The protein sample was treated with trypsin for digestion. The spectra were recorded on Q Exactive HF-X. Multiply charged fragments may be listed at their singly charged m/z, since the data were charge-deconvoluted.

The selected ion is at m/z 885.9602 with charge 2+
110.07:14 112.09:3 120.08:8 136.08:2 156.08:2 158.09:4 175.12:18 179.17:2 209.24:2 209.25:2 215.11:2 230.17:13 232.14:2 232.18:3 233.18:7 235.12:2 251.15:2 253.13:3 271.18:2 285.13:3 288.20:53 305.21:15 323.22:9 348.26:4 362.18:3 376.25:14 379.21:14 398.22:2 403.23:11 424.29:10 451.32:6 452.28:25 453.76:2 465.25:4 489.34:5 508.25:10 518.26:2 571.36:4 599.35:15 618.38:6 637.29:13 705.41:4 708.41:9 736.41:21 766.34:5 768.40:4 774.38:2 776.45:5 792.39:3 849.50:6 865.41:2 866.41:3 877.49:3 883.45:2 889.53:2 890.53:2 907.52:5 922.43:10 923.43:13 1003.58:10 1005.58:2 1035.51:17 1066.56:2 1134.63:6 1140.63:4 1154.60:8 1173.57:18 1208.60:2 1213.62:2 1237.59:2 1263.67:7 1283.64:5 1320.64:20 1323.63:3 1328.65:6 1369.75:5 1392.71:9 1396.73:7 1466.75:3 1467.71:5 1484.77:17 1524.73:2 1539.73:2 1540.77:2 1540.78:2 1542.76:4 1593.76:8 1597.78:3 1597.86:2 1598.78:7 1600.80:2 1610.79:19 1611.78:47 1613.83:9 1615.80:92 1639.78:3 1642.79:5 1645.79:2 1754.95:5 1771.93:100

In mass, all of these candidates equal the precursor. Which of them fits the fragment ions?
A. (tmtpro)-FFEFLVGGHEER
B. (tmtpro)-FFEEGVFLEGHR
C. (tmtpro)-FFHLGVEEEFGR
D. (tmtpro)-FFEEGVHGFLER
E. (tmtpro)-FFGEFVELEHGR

Answer: C

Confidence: 0.99
Fragment matches: 110.07 immonium H; 112.09 immonium R-NH3; 120.08 immonium F; 158.09 y1-NH3; 175.12 y1; 215.11 y2-NH3; 232.14 y2; 305.21 whole tag; 362.18 y3-NH3; 379.21 y3; 398.22 internal FHL; 424.29 a1; 452.28 b1; 508.25 y4; 518.26 y9++; 571.36 a2; 599.35 b2; 637.29 y5; 708.41 a3; 736.41 b3; 766.34 y6; 849.50 b4; 865.41 y7; 922.43 y8; 1005.58 b6; 1035.51 y9; 1134.63 b7; 1263.67 b8; 1392.71 b9